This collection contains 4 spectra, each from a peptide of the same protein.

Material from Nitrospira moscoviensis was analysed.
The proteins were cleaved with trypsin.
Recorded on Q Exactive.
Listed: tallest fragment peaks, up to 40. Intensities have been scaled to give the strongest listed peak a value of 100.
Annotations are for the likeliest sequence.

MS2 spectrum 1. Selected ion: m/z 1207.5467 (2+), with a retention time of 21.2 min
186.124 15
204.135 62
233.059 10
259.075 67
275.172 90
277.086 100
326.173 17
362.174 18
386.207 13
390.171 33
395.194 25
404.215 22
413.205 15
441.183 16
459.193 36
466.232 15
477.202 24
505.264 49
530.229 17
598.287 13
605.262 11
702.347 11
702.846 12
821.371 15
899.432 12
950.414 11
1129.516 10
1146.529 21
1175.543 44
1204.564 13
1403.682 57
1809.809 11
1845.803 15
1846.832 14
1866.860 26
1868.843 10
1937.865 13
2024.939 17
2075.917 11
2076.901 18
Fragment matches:
- 186.124: y2-H2O
- 204.135: y2
- 259.075: b2-H2O
- 275.172: y3
- 277.086: b2
- 326.173: b3-CH4SO
- 362.174: a3
- 386.207: y4-H2O
- 390.171: b3
- 404.215: y4
- 413.205: b4-CH4SO
- 459.193: b4-H2O
- 477.202: b4
- 505.264: y5
- 530.229: b5-H2O
- 598.287: b7-CH4SO
- 605.262: b6
- 702.347: y13^2
- 702.846: y13^2 M+1
- 821.371: y8
- 950.414: y9
- 1129.516: y11-NH3
- 1146.529: y11
- 1175.543: p-CH4SO^2
- 1204.564: b12-CH4SO
- 1403.682: y13
- 1809.809: y17
- 1866.860: y18
- 2024.939: y20
- 2075.917: b20-CH4SO
Sequence: (fo)-TM(ox)ISAGGYADTRPVESNDTEAGK 90%

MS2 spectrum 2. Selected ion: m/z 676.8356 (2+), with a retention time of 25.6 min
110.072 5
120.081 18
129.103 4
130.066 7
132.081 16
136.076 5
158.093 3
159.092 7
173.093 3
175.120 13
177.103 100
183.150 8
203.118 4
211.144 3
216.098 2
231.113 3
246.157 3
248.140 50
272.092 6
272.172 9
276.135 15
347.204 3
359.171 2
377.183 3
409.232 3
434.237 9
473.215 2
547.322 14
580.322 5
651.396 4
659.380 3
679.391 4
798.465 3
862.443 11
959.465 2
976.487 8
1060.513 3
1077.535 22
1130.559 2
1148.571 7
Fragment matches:
- 120.081: immonium F
- 158.093: y1-NH3
- 159.092: immonium W
- 173.093: internal-AT
- 175.120: y1
- 177.103: a1
- 216.098: internal-TN
- 246.157: y2
- 248.140: a2
- 276.135: b2
- 347.204: y3
- 359.171: b3-H2O
- 377.183: b3
- 434.237: y4
- 473.215: b4-H2O
- 547.322: y5
- 862.443: y7
- 959.465: y8-NH3
- 976.487: y8
- 1060.513: y9-NH3
- 1077.535: y9
- 1130.559: y10-H2O
- 1148.571: y10
Sequence: (cam)-FATNWELSTAR 85%

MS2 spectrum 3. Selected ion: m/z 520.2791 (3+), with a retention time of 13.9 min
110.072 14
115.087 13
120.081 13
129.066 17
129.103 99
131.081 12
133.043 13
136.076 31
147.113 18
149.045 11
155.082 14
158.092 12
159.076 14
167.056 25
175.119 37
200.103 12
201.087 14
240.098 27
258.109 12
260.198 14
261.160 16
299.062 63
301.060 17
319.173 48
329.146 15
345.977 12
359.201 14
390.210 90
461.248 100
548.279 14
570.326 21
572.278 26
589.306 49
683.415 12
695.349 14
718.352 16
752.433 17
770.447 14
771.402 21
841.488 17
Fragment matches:
- 129.066: internal-AG
- 131.081: internal-SA-CO
- 158.092: y1-NH3
- 159.076: internal-SA
- 175.119: y1
- 200.103: internal-AQ
- 201.087: internal-AE
- 240.098: internal-QE-H2O
- 258.109: internal-QE
- 319.173: y3
- 329.146: internal-AQE
- 390.210: y4
- 461.248: y5
- 570.326: b5
- 572.278: y6-NH3
- 589.306: y6
- 683.415: b6
- 718.352: y7
- 752.433: b7-H2O
- 770.447: b7
- 841.488: b8
Sequence: KLAQELSAEQAAGSR 99%

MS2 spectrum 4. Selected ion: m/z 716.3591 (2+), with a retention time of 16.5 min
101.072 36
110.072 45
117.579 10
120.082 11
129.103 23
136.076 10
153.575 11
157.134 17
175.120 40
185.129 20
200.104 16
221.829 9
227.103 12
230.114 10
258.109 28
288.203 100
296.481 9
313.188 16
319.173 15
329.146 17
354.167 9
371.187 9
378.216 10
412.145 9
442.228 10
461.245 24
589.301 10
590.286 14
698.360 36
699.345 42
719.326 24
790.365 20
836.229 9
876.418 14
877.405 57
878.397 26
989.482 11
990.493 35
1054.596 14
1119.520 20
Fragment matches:
- 101.072: immonium Q
- 157.134: a2
- 175.120: y1
- 185.129: b2
- 200.104: internal-AAG
- 313.188: b3
- 319.173: y3
- 329.146: internal-AQE
- 442.228: b4
- 461.245: y5
- 590.286: y6
- 719.326: y7
- 790.365: y8
- 877.405: y9
- 990.493: y10
- 1119.520: y11
Sequence: LAQELSAEQ(deam)AAGSR 98%

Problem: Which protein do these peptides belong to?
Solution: OmpA-like domain-containing protein (NITMOv2_2507, A0A0K2GD97).

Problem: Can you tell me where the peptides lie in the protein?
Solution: KLAQELSAEQAAGSR (63-77), LAQELSAEQAAGSR (64-77), FATNWELSTAR (441-451), TMISAGGYADTRPVESNDTEAGK (468-490).

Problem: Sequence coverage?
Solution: Covered: 49 of 513 residues = 10%.